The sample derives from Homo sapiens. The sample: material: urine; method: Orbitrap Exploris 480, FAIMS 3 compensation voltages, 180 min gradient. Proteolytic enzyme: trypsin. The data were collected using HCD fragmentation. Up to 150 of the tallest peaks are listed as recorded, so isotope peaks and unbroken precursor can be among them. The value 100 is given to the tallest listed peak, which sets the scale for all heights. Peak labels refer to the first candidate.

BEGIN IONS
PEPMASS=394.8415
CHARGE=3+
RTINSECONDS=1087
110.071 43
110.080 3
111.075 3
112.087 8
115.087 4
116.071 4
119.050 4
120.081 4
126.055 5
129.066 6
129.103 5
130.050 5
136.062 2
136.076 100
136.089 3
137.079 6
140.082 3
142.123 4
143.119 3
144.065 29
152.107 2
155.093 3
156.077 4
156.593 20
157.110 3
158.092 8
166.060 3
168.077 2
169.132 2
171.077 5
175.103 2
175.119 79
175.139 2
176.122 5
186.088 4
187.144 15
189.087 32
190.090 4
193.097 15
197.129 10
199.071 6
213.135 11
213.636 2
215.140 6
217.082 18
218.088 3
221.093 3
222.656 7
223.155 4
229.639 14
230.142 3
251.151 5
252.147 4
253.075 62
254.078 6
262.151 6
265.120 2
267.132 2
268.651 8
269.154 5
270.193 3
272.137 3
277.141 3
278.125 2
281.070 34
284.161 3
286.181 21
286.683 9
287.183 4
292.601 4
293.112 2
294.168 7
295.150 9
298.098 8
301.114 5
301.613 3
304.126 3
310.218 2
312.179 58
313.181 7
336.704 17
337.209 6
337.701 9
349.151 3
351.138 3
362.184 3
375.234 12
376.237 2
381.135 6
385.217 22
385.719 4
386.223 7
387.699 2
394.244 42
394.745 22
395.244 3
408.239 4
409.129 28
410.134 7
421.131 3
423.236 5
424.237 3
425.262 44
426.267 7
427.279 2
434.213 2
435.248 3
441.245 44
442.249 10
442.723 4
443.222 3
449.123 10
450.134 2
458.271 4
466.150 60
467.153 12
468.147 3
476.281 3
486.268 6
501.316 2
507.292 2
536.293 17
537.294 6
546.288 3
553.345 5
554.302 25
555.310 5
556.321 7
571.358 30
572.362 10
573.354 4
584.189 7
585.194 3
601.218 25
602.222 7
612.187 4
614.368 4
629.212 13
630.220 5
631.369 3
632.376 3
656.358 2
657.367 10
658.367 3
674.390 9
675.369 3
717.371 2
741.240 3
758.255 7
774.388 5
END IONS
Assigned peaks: immonium H at 110.071 | immonium H M+1 at 111.075 | immonium R-NH3 at 112.087 | immonium Y at 136.076 | immonium Y M+1 at 137.079 | y2^2+ at 156.593 | y1-H2O at 157.110 | y1-NH3 at 158.092 | y1 at 175.119 | y1 M+1 at 176.122 | internal QG at 186.088 | internal GY-CO at 193.097 | y3^2+ at 213.135 | y3^2+ M+1 at 213.636 | internal GY at 221.093 | internal LH-CO at 223.155 | internal LH at 251.151 | a2 at 253.075 | a2 M+1 at 254.078 | internal YE-CO at 265.120 | y4-H2O^2+ at 268.651 | y4-H2O^2+ M+1 at 269.154 | b2 at 281.070 | internal YE at 293.112 | y2-H2O at 294.168 | y2-NH3 at 295.150 | y2 at 312.179 | y2 M+1 at 313.181 | internal QGY at 349.151 | a3 at 381.135 | y6^2+ at 387.699 | y3-NH3 at 408.239 | b3 at 409.129 | b3 M+1 at 410.134 | y3 at 425.262 | y3 M+1 at 426.267 | y7-H2O^2+ at 442.723 | y7-H2O^2+ M+1 at 443.222 | b4-NH3 at 449.123 | b4 at 466.150 | b4 M+1 at 467.153 | y4-H2O at 536.293 | y4-H2O M+1 at 537.294 | y4 at 554.302 | y4 M+1 at 555.310 | a5 at 601.218 | a5 M+1 at 602.222 | b5-NH3 at 612.187 | b5 at 629.212 | b5 M+1 at 630.220 | y5 at 717.371 | b6 at 758.255 | y6 at 774.388
Best hit: C(pyrocam)HQGYELHR
P(correct): 75%
Measured neutral mass: 1181.503 Da